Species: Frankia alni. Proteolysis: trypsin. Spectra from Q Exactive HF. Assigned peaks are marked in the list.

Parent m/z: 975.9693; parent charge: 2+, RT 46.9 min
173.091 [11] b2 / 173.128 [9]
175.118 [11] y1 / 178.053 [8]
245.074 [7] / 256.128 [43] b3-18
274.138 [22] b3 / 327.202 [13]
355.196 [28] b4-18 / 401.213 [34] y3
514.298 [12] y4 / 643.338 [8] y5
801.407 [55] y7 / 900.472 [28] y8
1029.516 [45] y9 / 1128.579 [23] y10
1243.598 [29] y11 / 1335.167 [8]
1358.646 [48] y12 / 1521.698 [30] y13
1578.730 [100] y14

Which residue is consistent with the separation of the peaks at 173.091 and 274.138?
Gap: 101.047 | Match: threonine (T) | Residue mass: 101.048

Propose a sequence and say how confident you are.
TATVGYDDVEVGTELPER, probability 0.99

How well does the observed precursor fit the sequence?
The m/z calculates to 975.9682, so the error is +1.1 ppm.

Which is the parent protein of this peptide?
MaoC-like domain-containing protein (FRAAL1061, Q0RRT9), residues 2 to 19.

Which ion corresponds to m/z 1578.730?
The m/z 1578.730 peak is y14, meaning the last 14 residues (GYDDVEVGTELPER), charge 1+.